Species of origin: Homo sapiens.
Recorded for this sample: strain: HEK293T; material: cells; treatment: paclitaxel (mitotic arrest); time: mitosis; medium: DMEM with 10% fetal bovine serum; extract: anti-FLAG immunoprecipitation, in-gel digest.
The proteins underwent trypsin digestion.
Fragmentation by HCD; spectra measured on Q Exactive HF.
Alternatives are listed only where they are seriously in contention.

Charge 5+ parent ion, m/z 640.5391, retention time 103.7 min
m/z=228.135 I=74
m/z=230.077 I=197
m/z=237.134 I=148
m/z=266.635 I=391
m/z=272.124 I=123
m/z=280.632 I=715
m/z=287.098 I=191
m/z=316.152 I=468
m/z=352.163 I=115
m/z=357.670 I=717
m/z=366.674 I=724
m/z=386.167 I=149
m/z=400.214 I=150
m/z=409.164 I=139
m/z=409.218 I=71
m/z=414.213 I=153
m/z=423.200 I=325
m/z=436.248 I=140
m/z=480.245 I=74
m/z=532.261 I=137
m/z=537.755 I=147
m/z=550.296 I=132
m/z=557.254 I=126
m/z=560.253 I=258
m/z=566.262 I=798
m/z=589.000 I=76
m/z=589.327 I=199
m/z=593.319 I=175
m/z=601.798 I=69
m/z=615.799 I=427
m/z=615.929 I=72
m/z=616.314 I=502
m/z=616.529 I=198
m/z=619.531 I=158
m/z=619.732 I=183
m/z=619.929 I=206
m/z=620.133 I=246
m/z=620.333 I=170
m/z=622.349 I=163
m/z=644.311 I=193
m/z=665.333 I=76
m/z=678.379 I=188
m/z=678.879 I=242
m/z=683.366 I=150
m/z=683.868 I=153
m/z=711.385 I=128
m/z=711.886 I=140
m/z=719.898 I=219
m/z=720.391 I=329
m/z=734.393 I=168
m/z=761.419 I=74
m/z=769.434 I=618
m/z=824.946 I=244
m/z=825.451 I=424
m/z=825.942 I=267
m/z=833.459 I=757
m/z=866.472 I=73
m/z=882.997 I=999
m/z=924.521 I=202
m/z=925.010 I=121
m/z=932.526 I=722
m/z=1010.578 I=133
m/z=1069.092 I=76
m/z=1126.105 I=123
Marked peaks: none made
Call: none found
Precursor neutral mass: 3197.659 Da